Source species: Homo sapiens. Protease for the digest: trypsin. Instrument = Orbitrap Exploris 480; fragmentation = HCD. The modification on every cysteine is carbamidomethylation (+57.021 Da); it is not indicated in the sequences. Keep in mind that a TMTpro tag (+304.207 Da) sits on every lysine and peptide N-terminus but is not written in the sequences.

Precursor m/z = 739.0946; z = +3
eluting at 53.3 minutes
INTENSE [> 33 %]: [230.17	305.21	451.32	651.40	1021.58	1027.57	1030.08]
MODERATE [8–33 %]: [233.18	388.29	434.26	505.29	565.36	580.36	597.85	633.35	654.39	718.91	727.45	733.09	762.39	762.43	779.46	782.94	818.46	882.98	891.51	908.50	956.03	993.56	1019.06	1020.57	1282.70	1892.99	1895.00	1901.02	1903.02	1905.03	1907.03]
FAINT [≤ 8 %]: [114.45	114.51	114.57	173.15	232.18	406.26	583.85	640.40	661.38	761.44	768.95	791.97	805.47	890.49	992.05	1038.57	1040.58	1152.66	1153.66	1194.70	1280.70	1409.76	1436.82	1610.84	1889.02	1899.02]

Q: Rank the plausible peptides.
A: EAQEKLEQAEK - 0.99

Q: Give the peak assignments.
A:
451.32 → y1
580.36 → y2
651.40 → y3
779.46 → y4
908.50 → y5
1021.58 → y6
727.45 → y7++
791.97 → y8++
891.51 → y10++
434.26 → b1
505.29 → b2
633.35 → b3
762.39 → b4
1194.70 → b5
597.85 → b5++
654.39 → b6++
1436.82 → b7
718.91 → b7++
782.94 → b8++
818.46 → b9++
882.98 → b10++
761.44 → y4-H2O
762.43 → y4-NH3
890.49 → y5-H2O
406.26 → a1
733.09 → precursor-H2O+++
305.21 → intact tag